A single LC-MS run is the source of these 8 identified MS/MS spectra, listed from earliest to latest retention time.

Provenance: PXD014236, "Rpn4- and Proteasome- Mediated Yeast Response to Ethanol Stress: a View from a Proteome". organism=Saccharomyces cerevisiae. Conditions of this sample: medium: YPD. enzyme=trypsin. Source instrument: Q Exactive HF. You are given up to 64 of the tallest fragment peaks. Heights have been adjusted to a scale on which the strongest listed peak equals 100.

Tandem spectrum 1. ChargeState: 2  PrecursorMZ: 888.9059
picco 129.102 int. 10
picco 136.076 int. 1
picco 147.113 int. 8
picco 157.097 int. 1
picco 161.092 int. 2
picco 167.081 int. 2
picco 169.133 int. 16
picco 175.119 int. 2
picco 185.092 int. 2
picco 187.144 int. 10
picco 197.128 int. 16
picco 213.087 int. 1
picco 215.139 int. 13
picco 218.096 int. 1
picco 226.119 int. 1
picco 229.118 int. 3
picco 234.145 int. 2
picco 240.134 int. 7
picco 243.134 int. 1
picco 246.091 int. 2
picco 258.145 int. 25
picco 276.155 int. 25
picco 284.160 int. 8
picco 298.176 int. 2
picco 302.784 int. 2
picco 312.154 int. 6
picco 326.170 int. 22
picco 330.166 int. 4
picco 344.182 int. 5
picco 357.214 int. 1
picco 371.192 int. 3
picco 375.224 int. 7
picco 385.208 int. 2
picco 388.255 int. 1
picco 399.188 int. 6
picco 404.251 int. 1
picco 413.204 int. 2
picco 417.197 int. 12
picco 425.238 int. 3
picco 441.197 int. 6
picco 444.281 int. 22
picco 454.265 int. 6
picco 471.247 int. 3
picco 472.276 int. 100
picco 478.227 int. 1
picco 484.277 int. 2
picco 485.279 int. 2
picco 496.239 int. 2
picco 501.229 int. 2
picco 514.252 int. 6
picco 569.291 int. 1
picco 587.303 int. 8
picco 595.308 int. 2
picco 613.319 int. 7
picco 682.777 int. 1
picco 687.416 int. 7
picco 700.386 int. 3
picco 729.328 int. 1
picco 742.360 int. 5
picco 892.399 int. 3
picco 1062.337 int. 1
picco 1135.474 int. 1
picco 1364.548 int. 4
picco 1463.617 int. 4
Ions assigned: 175.12 [y(1) +R]; 478.23 [y(4) +ESS]; 729.33 [y(6) +NH]; 892.40 [y(7) +Y]; 1135.47 [y(9) +NE]; 1364.55 [y(12) +GGD]; 682.78 [y(12)²⁺]; 1463.62 [y(13) +V]; 215.14 [b(2) +TI]; 197.13 [b(2)-H2O]; 187.14 [a(2)]; 136.08 [imm. Y]
Candidate sequences:
  TIVVGGDNEYNHESSR [85%]

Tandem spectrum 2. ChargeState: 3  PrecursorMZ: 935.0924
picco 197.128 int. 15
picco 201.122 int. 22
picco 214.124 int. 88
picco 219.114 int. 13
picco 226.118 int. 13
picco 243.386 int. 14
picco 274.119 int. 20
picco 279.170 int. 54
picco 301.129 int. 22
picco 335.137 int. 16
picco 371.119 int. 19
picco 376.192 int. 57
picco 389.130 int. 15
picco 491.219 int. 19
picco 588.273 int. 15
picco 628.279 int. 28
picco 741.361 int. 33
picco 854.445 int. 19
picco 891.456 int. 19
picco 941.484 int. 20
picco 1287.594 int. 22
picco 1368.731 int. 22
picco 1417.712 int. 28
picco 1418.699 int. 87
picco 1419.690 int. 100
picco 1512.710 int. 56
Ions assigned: 376.19 [y(3) +NSR]; 491.22 [y(4) +D]; 628.28 [y(5) +H]; 741.36 [y(6) +L]; 854.45 [y(7) +L]; 941.48 [y(8) +S]; 1287.59 [y(12)]; 1512.71 [y(14) +PQ]; 389.13 [b(4)]; 371.12 [b(4)-H2O]
Candidate sequences:
  DGESLSSSVHYQPQGSDSSLLHDNSR isolated at M+1 [90%]

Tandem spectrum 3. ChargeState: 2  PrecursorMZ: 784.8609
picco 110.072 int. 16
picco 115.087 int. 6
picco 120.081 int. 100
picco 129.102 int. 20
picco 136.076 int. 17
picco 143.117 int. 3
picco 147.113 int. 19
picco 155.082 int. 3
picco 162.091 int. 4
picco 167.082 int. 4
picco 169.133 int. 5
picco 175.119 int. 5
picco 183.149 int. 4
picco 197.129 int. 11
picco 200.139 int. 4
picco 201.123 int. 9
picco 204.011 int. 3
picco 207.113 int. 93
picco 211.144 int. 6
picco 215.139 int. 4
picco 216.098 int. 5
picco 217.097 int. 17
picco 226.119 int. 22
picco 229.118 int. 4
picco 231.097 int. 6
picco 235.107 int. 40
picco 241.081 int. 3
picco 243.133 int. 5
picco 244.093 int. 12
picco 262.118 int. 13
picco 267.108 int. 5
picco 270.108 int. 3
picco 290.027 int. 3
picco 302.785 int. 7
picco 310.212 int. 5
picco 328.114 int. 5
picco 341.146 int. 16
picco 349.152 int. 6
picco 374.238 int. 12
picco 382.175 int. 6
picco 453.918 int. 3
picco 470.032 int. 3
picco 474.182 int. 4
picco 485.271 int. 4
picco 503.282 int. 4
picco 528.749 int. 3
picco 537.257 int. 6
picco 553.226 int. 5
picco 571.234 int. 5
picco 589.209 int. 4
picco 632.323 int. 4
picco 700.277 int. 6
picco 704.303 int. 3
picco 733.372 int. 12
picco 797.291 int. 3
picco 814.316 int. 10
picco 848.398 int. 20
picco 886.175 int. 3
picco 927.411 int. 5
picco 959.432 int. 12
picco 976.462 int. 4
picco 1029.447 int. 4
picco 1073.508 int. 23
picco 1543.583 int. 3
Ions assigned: 147.11 [y(1) +K]; 374.24 [y(3) +NI]; 503.28 [y(4) +E]; 632.32 [y(5) +E]; 733.37 [y(6) +T]; 848.40 [y(7) +D]; 976.46 [y(8) +Q]; 1073.51 [y(9) +P]; 537.26 [y(9)²⁺]; 235.11 [b(2) +SF]; 382.18 [b(3) +F]; 129.10 [y(1)-H2O]; 485.27 [y(4)-H2O]; 959.43 [y(8)-NH3]; 528.75 [y(9)-NH3²⁺]; 217.10 [b(2)-H2O]; 704.30 [b(6)-NH3]; 207.11 [a(2)]; 216.10 [int. QD-CO]; 226.12 [int. PQ]; 231.10 [int. TE]; 244.09 [int. QD]; 262.12 [int. FN]; 341.15 [int. PQD]; 474.18 [int. QDTE]; 571.23 [int. PQDTE]; 700.28 [int. PQDTEE]; 120.08 [imm. F]
Candidate sequences:
  SFFNPQDTEENIK [99%]

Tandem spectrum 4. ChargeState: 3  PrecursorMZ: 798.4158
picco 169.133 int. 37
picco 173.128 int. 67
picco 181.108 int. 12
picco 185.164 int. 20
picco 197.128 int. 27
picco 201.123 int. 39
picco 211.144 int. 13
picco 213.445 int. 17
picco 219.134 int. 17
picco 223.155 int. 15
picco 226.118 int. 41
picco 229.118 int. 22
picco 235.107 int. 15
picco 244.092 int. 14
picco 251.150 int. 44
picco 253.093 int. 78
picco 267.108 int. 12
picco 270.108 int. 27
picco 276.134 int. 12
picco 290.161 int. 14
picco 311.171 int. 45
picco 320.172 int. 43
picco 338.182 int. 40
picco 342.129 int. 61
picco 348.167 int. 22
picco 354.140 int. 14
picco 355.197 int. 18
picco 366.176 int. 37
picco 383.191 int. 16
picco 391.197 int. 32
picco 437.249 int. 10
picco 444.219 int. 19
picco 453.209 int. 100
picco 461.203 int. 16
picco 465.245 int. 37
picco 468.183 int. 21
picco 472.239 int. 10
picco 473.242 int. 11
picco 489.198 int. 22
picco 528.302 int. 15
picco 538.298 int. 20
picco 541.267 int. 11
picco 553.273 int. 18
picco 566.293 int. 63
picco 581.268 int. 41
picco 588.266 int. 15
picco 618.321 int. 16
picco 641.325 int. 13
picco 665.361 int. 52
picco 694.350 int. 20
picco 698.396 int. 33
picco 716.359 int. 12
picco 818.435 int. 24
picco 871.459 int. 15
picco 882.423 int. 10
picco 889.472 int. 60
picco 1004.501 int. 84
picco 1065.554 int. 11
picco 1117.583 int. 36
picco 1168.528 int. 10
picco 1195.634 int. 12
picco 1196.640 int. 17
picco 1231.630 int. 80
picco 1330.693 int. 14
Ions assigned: 219.13 [y(2) +TV]; 201.12 [b(2) +SL]; 338.18 [b(3) +H]; 453.21 [b(4) +D]; 566.29 [b(5) +I]; 665.36 [b(6) +V]; 641.33 [b(11)²⁺]; 882.42 [y(8)-H2O]; 320.17 [b(3)-H2O]; 437.25 [b(8)-NH3²⁺]; 173.13 [a(2)]; 538.30 [a(5)]; 342.13 [int. PED]; 354.14 [int. SEH]; 355.20 [int. KPE]; 366.18 [int. LHD]; 465.25 [int. HDIV]; 468.18 [int. NSEH]; 489.20 [int. PEDF]; 588.27 [int. PEDFV]
Candidate sequences:
  SLHDIVKPEDFVLNSEHLTTV [90%]

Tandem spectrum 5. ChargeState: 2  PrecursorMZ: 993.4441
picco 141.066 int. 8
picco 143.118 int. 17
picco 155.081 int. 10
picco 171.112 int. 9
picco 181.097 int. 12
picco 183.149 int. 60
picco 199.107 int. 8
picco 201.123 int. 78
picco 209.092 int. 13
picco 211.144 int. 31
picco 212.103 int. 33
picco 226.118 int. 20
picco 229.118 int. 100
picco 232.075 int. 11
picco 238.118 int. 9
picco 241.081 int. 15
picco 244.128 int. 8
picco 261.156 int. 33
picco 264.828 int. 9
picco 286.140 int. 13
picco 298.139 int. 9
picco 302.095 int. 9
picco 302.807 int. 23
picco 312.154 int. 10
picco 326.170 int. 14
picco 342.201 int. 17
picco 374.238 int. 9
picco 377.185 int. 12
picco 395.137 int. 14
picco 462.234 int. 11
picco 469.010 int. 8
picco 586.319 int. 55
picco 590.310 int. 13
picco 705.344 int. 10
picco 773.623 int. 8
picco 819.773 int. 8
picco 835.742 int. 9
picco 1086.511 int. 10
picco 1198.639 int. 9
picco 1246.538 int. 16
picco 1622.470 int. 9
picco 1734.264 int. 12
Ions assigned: 261.16 [y(2) +NK]; 374.24 [y(3) +L]; 590.31 [y(5) +DT]; 705.34 [y(6) +D]; 1086.51 [y(9) +AYF]; 1246.54 [y(10) +C(cam)]; 229.12 [b(2) +VE]; 244.13 [y(2)-NH3]; 201.12 [a(2)]; 302.10 [int. EGD]; 326.17 [int. DPI]; 395.14 [int. C(cam)AY]
Candidate sequences:
  VEEGDPIC(cam)AYFDDTLNK [90%]

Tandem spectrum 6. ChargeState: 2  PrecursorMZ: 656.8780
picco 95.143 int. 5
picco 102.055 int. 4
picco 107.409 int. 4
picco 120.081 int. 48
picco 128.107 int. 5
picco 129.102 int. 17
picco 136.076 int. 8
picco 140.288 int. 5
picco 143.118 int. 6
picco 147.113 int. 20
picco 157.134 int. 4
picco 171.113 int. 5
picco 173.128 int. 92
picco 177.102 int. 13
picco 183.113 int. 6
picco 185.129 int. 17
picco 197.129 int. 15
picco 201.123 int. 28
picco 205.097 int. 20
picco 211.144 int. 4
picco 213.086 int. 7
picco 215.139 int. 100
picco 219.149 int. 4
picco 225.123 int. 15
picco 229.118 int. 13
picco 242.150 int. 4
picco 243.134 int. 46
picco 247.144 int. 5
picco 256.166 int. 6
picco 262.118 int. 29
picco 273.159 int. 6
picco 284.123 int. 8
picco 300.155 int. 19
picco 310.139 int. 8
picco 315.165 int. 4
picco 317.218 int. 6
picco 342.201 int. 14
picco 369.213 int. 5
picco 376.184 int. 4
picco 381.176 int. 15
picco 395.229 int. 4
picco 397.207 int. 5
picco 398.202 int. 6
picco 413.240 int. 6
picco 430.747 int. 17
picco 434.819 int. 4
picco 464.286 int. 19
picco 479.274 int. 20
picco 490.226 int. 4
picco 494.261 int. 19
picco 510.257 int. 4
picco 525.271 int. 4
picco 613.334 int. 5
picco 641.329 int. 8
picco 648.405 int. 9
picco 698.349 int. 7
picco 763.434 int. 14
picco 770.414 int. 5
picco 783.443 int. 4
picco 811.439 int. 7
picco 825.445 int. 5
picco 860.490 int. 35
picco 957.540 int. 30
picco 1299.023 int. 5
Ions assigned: 147.11 [y(1) +K]; 317.22 [y(3) +GI]; 464.29 [y(4) +F]; 648.41 [y(6) +AL]; 763.43 [y(7) +D]; 860.49 [y(8) +P]; 430.75 [y(8)²⁺]; 957.54 [y(9) +P]; 479.27 [y(9)²⁺]; 243.13 [b(2) +EL]; 129.10 [y(1)-H2O]; 225.12 [b(2)-H2O]; 102.06 [a(1)]; 215.14 [a(2)]; 143.12 [int. GI-CO]; 157.13 [int. AL-CO]; 171.11 [int. GI]; 177.10 [int. FG-CO]; 185.13 [int. AL]; 205.10 [int. FG]; 211.14 [int. LP]; 213.09 [int. PD]; 284.12 [int. PDA]; 300.16 [int. DAL]; 310.14 [int. PPD]; 381.18 [int. PPDA]; 397.21 [int. PDAL]; 494.26 [int. PPDAL]; 641.33 [int. PPDALF]; 120.08 [imm. F]
Candidate sequences:
  ELLPPDALFGIK [99%]

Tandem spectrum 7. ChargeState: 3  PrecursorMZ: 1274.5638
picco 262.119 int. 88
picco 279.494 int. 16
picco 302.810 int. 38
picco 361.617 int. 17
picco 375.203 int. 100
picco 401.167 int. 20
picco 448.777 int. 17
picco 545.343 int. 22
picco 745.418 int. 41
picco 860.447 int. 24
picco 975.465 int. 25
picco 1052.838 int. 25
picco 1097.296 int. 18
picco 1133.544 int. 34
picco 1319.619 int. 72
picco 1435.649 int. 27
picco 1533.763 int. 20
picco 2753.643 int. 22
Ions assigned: 545.34 [y(4)]; 745.42 [y(6) +AE]; 860.45 [y(7) +D]; 975.47 [y(8) +D]; 1133.54 [y(10) +GT]; 1319.62 [y(11) +W]; 262.12 [b(2) +NF]; 375.20 [b(3) +L]
Candidate sequences:
  NFLFNQLFASETSGNEDDNNQDWGTDDAEEIKR isolated at M+2 [85%]

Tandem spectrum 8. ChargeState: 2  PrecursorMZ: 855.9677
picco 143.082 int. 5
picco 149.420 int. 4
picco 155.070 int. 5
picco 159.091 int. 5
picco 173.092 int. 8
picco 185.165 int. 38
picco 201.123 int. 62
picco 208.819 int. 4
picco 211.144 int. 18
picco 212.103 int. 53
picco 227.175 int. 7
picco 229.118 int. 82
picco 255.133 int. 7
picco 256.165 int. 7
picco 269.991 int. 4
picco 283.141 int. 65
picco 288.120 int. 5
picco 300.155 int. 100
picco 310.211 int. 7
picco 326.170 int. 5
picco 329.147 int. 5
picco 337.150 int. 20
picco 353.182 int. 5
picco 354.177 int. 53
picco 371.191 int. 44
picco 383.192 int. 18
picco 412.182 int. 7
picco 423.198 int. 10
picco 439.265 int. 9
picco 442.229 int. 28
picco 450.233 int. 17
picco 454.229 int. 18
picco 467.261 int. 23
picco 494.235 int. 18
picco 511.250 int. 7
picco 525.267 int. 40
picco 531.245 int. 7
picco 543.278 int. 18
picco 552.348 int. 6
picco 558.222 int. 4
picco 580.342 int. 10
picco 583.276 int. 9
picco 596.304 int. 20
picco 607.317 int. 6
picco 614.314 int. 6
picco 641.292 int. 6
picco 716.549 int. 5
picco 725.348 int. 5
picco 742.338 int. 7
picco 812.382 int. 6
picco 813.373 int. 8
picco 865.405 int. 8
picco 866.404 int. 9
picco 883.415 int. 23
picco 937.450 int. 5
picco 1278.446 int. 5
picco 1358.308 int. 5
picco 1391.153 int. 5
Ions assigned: 229.12 [b(2) +DL]; 300.16 [b(3) +A]; 371.19 [b(4) +A]; 442.23 [b(5) +A]; 543.28 [b(6) +T]; 614.31 [b(7) +A]; 353.18 [b(4)-H2O]; 525.27 [b(6)-H2O]; 596.30 [b(7)-H2O]; 725.35 [b(8)-H2O]; 812.38 [b(9)-H2O]; 883.42 [b(10)-H2O]; 201.12 [a(2)]; 143.08 [int. AA]; 173.09 [int. AT]; 212.10 [int. PN]; 227.18 [int. IL]; 256.17 [int. LAA]; 283.14 [int. APN]; 288.12 [int. AES]; 354.18 [int. APNA]; 467.26 [int. PNAAI]; 580.34 [int. PNAAIL]
Candidate sequences:
  DLAAATAESAPNAAILVI [90%]